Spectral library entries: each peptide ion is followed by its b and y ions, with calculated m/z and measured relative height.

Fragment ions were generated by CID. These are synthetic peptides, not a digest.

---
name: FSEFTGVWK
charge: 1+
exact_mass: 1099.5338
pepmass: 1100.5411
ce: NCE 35
mass_to_charge: [333.192, 364.150, 432.261, 489.282, 511.219, 590.330, 612.266, 669.288, 737.398, 768.356, 866.441, 953.473, 954.436]
relInt: [23.08, 8.65, 20.35, 40.16, 7.88, 57.67, 10.16, 26.59, 100.00, 64.21, 24.21, 9.97, 81.20]
ion: ["y2", "b3", "y3", "y4", "b4", "y5", "b5", "b6", "y6", "b7", "y7", "y8", "b8"]

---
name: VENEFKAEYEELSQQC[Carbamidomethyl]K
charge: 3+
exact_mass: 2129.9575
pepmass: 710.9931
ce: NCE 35
mass_to_charge: [218.105, 229.118, 282.134, 307.143, 325.650, 343.161, 374.187, 382.192, 435.202, 446.713, 472.204, 474.227, 511.235, 555.759, 563.261, 592.766, 619.272, 620.280, 650.293, 657.288, 684.801, 692.806, 741.343, 747.367, 756.854, 763.377, 784.859, 818.404, 830.388, 848.889, 892.419, 894.909, 912.918, 947.447, 951.931, 992.933, 1016.452, 1021.462, 1110.510, 1184.525, 1239.553, 1313.568, 1368.595, 1384.605, 1481.679, 1512.700, 1568.712, 1659.768, 1696.770]
relInt: [0.11, 4.40, 0.60, 10.82, 2.03, 2.24, 1.59, 6.09, 16.28, 3.01, 6.31, 2.36, 3.10, 2.96, 23.38, 6.01, 8.43, 18.53, 100.00, 5.08, 71.73, 11.30, 59.77, 7.43, 4.83, 32.32, 18.16, 5.38, 19.51, 17.05, 19.53, 5.86, 35.35, 14.22, 77.49, 59.67, 8.40, 7.74, 9.77, 1.86, 7.97, 0.47, 10.30, 0.04, 1.86, 0.03, 1.20, 0.07, 0.11]
ion: ["y3^2", "b2", "y4^2", "y2", "y5^2", "b3", "b6^2", "y6^2", "y3", "y7^2", "b4", "b8^2", "y8^2", "b9^2", "y4", "y9^2", "b5", "b10^2", "y5", "y10^2", "b11^2", "y11^2", "b12^2", "b6", "y12^2", "y6", "b13^2", "b7", "y13^2", "b14^2", "y7", "y14^2", "b15^2", "b8", "y15^2", "b16^2", "y16^2", "y8", "b9", "y9", "b10", "y10", "b11", "y11", "b12", "y12", "b13", "y13", "b14"]

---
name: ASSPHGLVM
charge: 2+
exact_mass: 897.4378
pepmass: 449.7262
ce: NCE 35
mass_to_charge: [150.058, 159.076, 246.108, 249.127, 269.124, 325.666, 327.176, 343.161, 362.211, 370.692, 375.201, 414.208, 419.232, 480.220, 537.242, 556.291, 650.326, 653.344, 740.376, 749.394, 827.408]
relInt: [33.96, 6.43, 0.52, 25.02, 0.07, 0.57, 0.49, 2.44, 18.97, 28.88, 19.74, 11.97, 3.33, 4.30, 0.52, 3.75, 23.00, 12.76, 29.81, 100.00, 1.83]
ion: ["y1", "b2", "b3", "y2", "b6^2", "b7^2", "y6^2", "b4", "y3", "y7^2", "b8^2", "y8^2", "y4", "b5", "b6", "y5", "b7", "y6", "y7", "b8", "y8"]

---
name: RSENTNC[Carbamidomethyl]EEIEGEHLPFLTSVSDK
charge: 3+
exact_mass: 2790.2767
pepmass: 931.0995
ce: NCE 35
mass_to_charge: [262.140, 268.140, 294.640, 318.664, 349.172, 373.183, 375.206, 431.677, 448.240, 487.226, 496.199, 497.266, 535.272, 560.720, 588.274, 622.338, 636.320, 681.783, 686.859, 702.317, 710.294, 715.370, 749.404, 774.815, 779.891, 836.433, 843.345, 862.347, 896.472, 899.887, 900.954, 948.413, 965.476, 991.390, 993.525, 1021.947, 1045.491, 1078.489, 1102.512, 1106.609, 1120.432, 1129.013, 1153.036, 1172.529, 1210.058, 1222.063, 1233.516, 1243.668, 1318.095, 1362.559, 1372.711, 1419.580, 1429.732, 1548.623, 1558.775, 1671.859, 1685.682, 1798.766, 1800.901]
relInt: [0.58, 1.17, 0.80, 0.79, 1.80, 2.56, 2.09, 3.10, 5.90, 2.15, 1.42, 1.31, 6.27, 2.73, 6.24, 6.95, 6.60, 3.54, 4.21, 7.70, 3.56, 9.67, 5.10, 2.51, 4.50, 9.70, 54.15, 3.71, 7.72, 72.07, 19.45, 4.28, 0.49, 5.75, 100.00, 12.79, 2.13, 12.93, 1.65, 21.06, 22.95, 3.68, 2.18, 7.39, 3.84, 1.46, 11.40, 10.00, 1.65, 14.21, 2.47, 4.79, 5.82, 18.99, 3.14, 1.13, 0.55, 3.20, 0.50]
ion: ["y2", "y5^2", "b5^2", "y6^2", "y3", "b3", "y7^2", "b7^2", "y4", "b4", "b8^2", "y9^2", "y5", "b9^2", "b5", "y11^2", "y6", "b11^2", "y12^2", "b6", "b12^2", "y13^2", "y7", "b13^2", "y14^2", "y15^2", "b14^2", "b7", "y8", "b15^2", "y16^2", "b16^2", "y17^2", "b8", "y9", "b17^2", "y18^2", "b18^2", "y19^2", "y10", "b9", "b19^2", "y20^2", "b20^2", "y21^2", "b21^2", "b10", "y11", "y23^2", "b11", "y12", "b12", "y13", "b13", "y14", "y15", "b14", "b15", "y16"]

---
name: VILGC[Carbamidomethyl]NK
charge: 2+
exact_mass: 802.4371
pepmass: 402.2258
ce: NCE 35
mass_to_charge: [147.113, 213.160, 239.608, 261.156, 296.150, 326.244, 352.692, 383.265, 421.186, 478.208, 591.292, 657.339, 704.376]
relInt: [1.95, 31.96, 0.04, 2.04, 2.86, 5.96, 0.80, 0.91, 0.83, 14.70, 100.00, 1.84, 1.87]
ion: ["y1", "b2", "y4^2", "y2", "y5^2", "b3", "y6^2", "b4", "y3", "y4", "y5", "b6", "y6"]

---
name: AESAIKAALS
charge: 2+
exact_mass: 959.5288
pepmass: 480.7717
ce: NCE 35
mass_to_charge: [201.087, 219.134, 245.155, 288.119, 290.171, 301.697, 336.190, 337.216, 359.156, 361.208, 371.708, 380.732, 428.250, 445.253, 472.240, 489.303, 600.335, 602.387, 671.372, 673.424, 742.409, 760.456, 855.493, 889.499]
relInt: [31.40, 13.93, 0.57, 7.76, 1.36, 0.35, 0.16, 0.23, 9.12, 4.09, 21.86, 8.23, 100.00, 3.16, 62.99, 28.91, 4.52, 34.28, 4.22, 14.01, 38.89, 91.46, 68.16, 0.34]
ion: ["b2", "y2", "y5^2", "b3", "y3", "y6^2", "b7^2", "y7^2", "b4", "y4", "b8^2", "y8^2", "b9^2", "y9^2", "b5", "y5", "b6", "y6", "b7", "y7", "b8", "y8", "b9", "y9"]

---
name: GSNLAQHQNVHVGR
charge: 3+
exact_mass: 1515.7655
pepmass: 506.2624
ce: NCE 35
mass_to_charge: [145.061, 166.108, 175.119, 232.140, 234.638, 259.104, 284.172, 331.209, 341.193, 354.675, 372.188, 405.222, 443.225, 468.268, 473.752, 475.726, 525.260, 537.781, 567.336, 571.283, 573.300, 593.789, 629.842, 643.323, 681.379, 686.863, 708.342, 730.379, 809.438, 836.401, 946.497, 950.444, 1049.512, 1074.555]
relInt: [0.15, 2.31, 1.79, 3.13, 27.05, 6.02, 1.38, 5.41, 1.85, 0.92, 4.95, 5.39, 2.46, 15.15, 100.00, 4.51, 9.08, 7.29, 2.71, 2.95, 66.02, 4.54, 20.09, 4.06, 3.60, 12.33, 1.82, 0.24, 2.20, 1.65, 0.89, 0.82, 0.38, 0.13]
ion: ["b2", "y3^2", "y1", "y2", "y4^2", "b3", "y5^2", "y3", "y6^2", "b7^2", "b4", "y7^2", "b5", "y4", "y8^2", "b9^2", "b10^2", "y9^2", "y5", "b6", "y10^2", "b11^2", "y11^2", "b12^2", "y6", "y12^2", "b7", "y13^2", "y7", "b8", "y8", "b9", "b10", "y9"]